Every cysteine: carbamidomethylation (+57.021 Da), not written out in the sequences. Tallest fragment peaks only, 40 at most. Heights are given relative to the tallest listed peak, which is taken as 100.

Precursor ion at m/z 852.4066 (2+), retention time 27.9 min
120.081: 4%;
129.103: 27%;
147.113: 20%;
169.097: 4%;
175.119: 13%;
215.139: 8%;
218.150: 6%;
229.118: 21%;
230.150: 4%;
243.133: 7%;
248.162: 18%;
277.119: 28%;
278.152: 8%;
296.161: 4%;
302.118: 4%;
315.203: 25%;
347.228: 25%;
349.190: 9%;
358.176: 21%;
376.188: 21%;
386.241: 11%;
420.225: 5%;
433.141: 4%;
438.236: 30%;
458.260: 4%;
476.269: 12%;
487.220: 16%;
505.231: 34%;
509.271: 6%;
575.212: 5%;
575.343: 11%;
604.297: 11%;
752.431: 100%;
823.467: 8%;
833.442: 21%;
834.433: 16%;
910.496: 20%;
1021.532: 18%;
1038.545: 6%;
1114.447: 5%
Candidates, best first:
1. TSMCSVQSAPPTAAPAK	99%
Mods: only the fixed ones
Monoisotopic mass: 1702.8018 Da
Backbone bonds with an ion: 7 of 16
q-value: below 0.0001
Assigned peaks:
y(1)-H2O+: 129.103
y(1)+: 147.113
y(2)+: 218.150
internal PPT-H2O: 278.152
internal PPT: 296.161
b(3)-H2O+: 302.118
y(3)+: 315.203
y(4)+: 386.241
internal PPTAA: 438.236
internal PTAAPA: 509.271
y(8)+: 752.431
y(9)+: 823.467
y(10)+: 910.496
y(11)-NH3+: 1021.532

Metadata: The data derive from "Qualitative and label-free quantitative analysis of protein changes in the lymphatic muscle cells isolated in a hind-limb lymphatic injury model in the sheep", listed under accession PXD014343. Taxon: Ovis aries. The protein sample was treated with trypsin for digestion. The instrument was Q Exactive.